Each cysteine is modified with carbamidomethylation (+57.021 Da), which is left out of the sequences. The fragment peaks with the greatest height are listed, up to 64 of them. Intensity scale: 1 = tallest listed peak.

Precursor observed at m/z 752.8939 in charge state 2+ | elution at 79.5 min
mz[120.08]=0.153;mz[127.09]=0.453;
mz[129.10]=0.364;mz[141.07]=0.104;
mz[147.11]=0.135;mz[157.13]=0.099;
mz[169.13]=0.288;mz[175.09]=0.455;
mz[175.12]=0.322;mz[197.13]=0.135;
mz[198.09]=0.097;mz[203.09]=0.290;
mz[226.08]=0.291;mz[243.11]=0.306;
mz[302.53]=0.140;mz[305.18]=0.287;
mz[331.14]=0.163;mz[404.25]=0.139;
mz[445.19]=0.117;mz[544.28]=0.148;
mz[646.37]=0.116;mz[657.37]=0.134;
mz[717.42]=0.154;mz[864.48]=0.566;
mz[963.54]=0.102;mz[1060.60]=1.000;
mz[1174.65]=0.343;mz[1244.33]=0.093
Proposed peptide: AMQNPVFAEIVGTK (prob. 99%)
PTMs: none
Explained intensity: 77%
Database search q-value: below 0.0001
Stretches of unproven order: A1-M2, E9-I10, G12-T13
Annotated peaks: y10 at 1060.60, y8 at 864.48, a2 at 175.09, y1-H2O at 129.10, y11 at 1174.65, int QN at 243.11, b2 at 203.09, int PV-CO at 169.13, y3 at 305.18, b3 at 331.14, y7 at 717.42, immonium F at 120.08, int PVFAE at 544.28, y4 at 404.25, int PV at 197.13, y1 at 147.11, int PVFAEI at 657.37, b4 at 445.19, y6 at 646.37, y9 at 963.54

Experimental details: The specimen is from Microbacterium sp. Conditions of this sample: strain: HG3. Digested with trypsin. Data acquired on Q Exactive HF.